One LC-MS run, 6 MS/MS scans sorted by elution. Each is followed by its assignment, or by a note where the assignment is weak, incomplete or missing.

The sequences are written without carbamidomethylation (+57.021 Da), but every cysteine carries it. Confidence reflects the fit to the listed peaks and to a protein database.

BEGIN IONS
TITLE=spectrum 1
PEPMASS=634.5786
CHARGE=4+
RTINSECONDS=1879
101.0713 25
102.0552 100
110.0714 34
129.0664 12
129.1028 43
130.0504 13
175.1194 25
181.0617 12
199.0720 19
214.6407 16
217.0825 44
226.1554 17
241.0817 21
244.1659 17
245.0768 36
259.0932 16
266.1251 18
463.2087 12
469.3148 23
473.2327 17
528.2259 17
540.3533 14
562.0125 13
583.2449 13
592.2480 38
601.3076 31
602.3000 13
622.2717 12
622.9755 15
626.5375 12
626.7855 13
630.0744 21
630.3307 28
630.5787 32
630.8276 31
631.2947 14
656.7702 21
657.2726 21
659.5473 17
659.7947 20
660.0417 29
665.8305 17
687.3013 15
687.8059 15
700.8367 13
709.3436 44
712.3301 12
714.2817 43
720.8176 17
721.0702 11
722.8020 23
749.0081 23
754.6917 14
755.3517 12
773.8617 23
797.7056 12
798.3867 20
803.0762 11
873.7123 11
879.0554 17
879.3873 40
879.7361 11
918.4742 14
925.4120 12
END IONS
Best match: KEANKEPEKPKEEAEEEAPKPK
How sure: high
Modified residues: none
Precursor neutral mass: 2534.285 Da
Ion assignments: 244.17 y2 +PK, 469.31 y4 +PK, 540.35 y5 +A, 918.47 y16^2, 803.08 y21^3, 622.98 b16^3, 129.10 y1-H2O, 226.16 y2-H2O, 630.07 p-H2O^4, 102.06 imm E, 630.33 p-H2O^4 iso1, 630.58 p-H2O^4 iso2, 630.83 p-H2O^4 iso3

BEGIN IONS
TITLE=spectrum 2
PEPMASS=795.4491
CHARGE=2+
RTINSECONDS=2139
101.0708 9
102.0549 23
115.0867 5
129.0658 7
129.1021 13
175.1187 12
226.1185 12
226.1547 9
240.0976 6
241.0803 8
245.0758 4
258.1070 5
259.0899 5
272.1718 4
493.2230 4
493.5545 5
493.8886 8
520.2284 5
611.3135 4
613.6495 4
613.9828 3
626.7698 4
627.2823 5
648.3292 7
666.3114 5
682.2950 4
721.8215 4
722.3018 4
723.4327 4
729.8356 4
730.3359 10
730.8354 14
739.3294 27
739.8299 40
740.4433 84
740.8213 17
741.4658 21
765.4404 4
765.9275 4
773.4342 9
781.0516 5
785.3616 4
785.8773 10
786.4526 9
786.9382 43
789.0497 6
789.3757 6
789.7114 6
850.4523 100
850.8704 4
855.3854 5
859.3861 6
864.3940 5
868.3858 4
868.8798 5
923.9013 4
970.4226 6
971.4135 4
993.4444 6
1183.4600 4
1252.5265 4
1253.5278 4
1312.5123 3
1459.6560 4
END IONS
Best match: RGVAIKDPSTPHGVR
How sure: low
Precursor neutral mass: 1588.884 Da
Ion assignments: 175.12 y1 +R, 850.45 y8, 740.44 b7, 786.45 p-H2O^2, 786.94 p-NH3^2

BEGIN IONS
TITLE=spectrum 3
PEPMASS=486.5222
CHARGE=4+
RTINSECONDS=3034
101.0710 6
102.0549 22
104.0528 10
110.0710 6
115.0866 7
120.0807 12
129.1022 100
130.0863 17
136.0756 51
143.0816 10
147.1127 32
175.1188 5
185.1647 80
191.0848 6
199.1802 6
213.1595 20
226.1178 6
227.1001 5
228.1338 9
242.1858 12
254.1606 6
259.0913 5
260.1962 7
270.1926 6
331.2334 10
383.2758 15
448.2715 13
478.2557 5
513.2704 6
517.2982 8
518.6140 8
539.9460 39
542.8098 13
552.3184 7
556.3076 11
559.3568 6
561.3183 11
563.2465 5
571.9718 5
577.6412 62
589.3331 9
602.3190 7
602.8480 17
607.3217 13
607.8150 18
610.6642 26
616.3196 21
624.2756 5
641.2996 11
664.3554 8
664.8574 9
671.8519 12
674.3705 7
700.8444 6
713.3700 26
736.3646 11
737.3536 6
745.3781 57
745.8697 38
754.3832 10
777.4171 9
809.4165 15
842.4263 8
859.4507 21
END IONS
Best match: LVIKM[Oxidation]EESRPGAVADALK
How sure: very high
Modified residues: oxidation on M5
Precursor neutral mass: 1942.060 Da
Ion assignments: 147.11 y1 +K, 260.20 y2 +L, 331.23 y3 +A, 517.30 y5 +AD, 542.81 y11^2, 671.85 y13^2 +EE, 809.42 y15^2 +KM[Oxidation], 539.95 y15^3, 577.64 y16^3 +I, 610.66 y17^3 +V, 213.16 b2 +LV, 859.45 b7, 664.36 b12^2, 129.10 y1-H2O, 130.09 y1-NH3, 242.19 y2-H2O, 736.36 y14-H2O^2, 777.42 y15-CH4SO^2, 185.16 a2, 226.12 internal PGA, 228.13 internal GAV, 254.16 internal RP, 259.09 internal EE, 102.05 imm E, 104.05 imm M, 664.86 b12^2 iso1

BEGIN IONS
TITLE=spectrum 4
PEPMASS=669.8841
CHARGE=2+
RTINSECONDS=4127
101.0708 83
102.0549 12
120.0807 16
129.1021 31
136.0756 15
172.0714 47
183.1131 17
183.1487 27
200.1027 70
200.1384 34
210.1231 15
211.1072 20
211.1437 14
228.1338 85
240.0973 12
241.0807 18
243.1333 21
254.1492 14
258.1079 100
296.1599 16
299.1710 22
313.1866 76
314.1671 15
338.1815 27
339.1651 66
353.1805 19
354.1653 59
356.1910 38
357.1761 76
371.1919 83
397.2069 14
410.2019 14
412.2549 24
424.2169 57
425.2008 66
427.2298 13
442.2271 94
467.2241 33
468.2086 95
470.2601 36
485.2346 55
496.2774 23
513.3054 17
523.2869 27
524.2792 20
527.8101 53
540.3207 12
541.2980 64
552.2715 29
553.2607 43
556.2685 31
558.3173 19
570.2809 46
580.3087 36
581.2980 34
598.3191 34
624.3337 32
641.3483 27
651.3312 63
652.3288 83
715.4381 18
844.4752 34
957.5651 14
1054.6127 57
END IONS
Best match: GNLPIEGTPTIVK
How sure: high
Modified residues: none
Precursor neutral mass: 1337.754 Da
Ion assignments: 715.44 y7, 844.48 y8 +E, 957.57 y9 +I, 1054.61 y10 +P, 527.81 y10^2, 172.07 b2 +GN, 624.33 b6, 129.10 y1-H2O, 102.05 imm E

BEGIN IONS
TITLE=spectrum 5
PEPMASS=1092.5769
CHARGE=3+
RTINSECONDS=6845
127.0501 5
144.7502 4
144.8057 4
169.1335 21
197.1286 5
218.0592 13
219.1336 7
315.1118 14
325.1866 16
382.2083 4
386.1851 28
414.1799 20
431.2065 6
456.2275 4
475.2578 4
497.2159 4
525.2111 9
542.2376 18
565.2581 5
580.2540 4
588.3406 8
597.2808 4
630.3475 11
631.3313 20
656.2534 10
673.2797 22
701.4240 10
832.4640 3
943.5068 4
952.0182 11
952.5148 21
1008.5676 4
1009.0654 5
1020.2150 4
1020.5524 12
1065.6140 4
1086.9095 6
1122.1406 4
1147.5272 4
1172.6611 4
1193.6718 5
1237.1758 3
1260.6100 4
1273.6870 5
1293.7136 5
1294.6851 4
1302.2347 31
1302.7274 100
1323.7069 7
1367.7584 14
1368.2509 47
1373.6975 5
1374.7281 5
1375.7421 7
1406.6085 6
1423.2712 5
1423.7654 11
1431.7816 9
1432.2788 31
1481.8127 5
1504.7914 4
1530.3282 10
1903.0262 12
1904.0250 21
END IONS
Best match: CGPVQMPYTLLLPSSKEGLTFRGIPNSISI
How sure: high
Modified residues: only the fixed ones
Precursor neutral mass: 3274.709 Da
Ion assignments: 219.13 y2 +SI, 630.35 y6, 1903.03 y18, 952.02 y18^2, 1008.57 y19^2 +L, 1302.23 y24^2, 1367.76 y25^2 +M, 1431.78 y26^2 +Q, 218.06 b2 +CG, 315.11 b3 +P, 414.18 b4 +V, 542.24 b5 +Q, 673.28 b6 +M, 1147.53 b10, 1260.61 b11 +L, 1373.70 b12 +L, 943.51 y18-NH3^2, 1293.71 y24-NH3^2, 1423.27 y26-NH3^2, 525.21 b5-NH3, 656.25 b6-NH3, 386.19 a4, 1086.91 p-NH3^3, 325.19 internal PVQ, 382.21 internal GPVQ, 456.23 internal PVQM, 475.26 internal PYTL, 588.34 internal PYTLL, 701.42 internal PYTLLL, 952.51 y18^2 iso1, 1009.07 y19^2 iso1, 1423.77 y26-NH3^2 iso1, 1904.03 y18 iso1

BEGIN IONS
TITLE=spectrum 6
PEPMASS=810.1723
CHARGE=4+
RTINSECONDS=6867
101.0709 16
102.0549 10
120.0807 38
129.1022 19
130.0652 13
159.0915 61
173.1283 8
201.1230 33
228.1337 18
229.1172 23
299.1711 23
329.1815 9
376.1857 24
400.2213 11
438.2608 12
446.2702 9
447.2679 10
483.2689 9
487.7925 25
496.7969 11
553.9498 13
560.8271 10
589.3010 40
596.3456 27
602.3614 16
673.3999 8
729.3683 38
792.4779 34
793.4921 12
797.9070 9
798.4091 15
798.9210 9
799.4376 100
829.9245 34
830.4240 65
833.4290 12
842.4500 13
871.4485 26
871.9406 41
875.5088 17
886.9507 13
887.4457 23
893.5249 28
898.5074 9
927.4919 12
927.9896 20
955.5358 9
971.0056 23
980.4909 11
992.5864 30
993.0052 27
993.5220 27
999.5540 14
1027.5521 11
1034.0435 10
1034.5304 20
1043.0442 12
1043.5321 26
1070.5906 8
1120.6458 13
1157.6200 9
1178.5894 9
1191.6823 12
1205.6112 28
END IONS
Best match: [Acetyl]-AAAARPLVTVQALDGDMATDASATVPIPDVMK
How sure: high
Modified residues: acetylation on the N-terminus
Precursor neutral mass: 3236.660 Da
Ion assignments: 589.30 y5, 799.44 y7 +PI, 400.22 y7^2, 898.51 y8 +V, 999.55 y9 +T, 1070.59 y10 +A, 1157.62 y11 +S, 483.27 b5, 792.48 b8 +PLV, 893.52 b9 +T, 447.27 b9^2, 992.59 b10 +V, 496.80 b10^2, 1120.65 b11 +Q, 560.83 b11^2, 1191.68 b12 +A, 596.35 b12^2, 129.10 y1-H2O, 875.51 b9-H2O, 438.26 b9-H2O^2, 487.79 b10-H2O^2, 228.13 a3, 329.18 internal TVQ, 101.07 imm Q
Another precursor seems to contribute: LNALKPDNRIESEGGFIETWNPNNKPFQCAGVALSR, charge 5, m/z 809.41; its peaks: 299.17 b3, 446.27 y4, 602.36 y6, 673.40 y7, 833.43 y8, 1205.61 y11

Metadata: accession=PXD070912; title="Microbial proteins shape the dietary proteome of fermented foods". Bead-beating lysis in 5% SDS, S-Trap digestion with trypsin, 1 µg peptides on 75 cm PepMap C18 nanoLC, 140 min gradient, Orbitrap Exploris 480 DDA top-15. Recorded for this sample: material: tempeh; extract: SDS lysate, S-Trap tryptic peptides. For digestion, trypsin was used. MS instrument: Orbitrap Exploris 480 | fragmentation: HCD.